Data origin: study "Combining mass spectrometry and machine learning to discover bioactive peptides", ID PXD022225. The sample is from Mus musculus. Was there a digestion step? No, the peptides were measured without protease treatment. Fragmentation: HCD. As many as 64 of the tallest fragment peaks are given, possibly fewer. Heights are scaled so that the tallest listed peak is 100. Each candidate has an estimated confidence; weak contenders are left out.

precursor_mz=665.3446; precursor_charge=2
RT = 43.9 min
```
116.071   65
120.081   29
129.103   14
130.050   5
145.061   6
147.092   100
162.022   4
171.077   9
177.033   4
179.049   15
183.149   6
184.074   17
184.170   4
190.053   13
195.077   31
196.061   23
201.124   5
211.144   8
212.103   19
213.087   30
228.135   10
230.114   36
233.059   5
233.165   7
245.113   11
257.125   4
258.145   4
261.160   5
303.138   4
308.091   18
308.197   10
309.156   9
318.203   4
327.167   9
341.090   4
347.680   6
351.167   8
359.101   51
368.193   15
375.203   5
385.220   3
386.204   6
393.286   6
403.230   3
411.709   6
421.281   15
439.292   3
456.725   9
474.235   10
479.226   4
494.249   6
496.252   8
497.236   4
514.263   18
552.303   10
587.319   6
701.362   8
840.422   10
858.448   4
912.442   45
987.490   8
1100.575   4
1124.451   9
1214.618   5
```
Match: (ac)-SKQQPTQFINP (prob. 0.99)
Modified residues: acetylation on the N-terminus | Monoisotopic mass: 1328.6725 Da | Bonds covered: 8 of 10 | Protein: Septin-2 (Septin2, P42208) | Location: 2-12 | Taxon: Mus musculus | Observed mass: 1328.675 Da | Order not shown by the fragments: P5-Q7
Ion assignments: y1 at 116.071, imm(F) at 120.081, b1 at 130.050, y2-H2O at 212.103, y2-NH3 at 213.087, y2 at 230.114, b2 at 258.145, internal QPT-H2O at 309.156, internal QPT at 327.167, b6-H2O++ at 347.680, b3-H2O at 368.193, internal FIN at 375.203, internal KQQ at 385.220, b3 at 386.204, b7-H2O++ at 411.709, internal PTQF at 474.235, b8++ at 494.249, b4-H2O at 496.252, b4-NH3 at 497.236, b4 at 514.263, internal PTQFI at 587.319, y6-H2O at 701.362, b7 at 840.422, b8 at 987.490, b9 at 1100.575, b10 at 1214.618